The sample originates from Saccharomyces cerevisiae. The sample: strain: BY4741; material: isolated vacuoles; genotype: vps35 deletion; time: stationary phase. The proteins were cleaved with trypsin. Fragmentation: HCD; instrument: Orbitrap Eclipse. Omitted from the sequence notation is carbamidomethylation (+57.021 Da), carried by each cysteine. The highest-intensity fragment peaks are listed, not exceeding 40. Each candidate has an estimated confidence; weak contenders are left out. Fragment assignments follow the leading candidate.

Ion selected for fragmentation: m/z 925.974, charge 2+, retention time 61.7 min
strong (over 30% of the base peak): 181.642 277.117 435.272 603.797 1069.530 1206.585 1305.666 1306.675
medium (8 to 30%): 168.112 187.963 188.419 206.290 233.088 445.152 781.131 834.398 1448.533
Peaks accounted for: 277.117 (b2), 435.272 (y3), 603.797 (y10++), 1069.530 (y9), 1206.585 (y10), 1305.666 (y11), 1306.675 (y11 13C)
Ranked matches:
- FEIGVVHGFSDLDFLR: high, 90%
Mods: none; Formula: C87H127N21O24; Calculated mass: 1849.9363 Da; Share of listed intensity explained: 60%; Backbone bonds with an ion: 5 of 15; From protein: FAS1 domain-containing protein YLR001C (YLR001C, Q07895); Residues: 303-318; Taxon: Saccharomyces cerevisiae; Observed mass: 1849.933 Da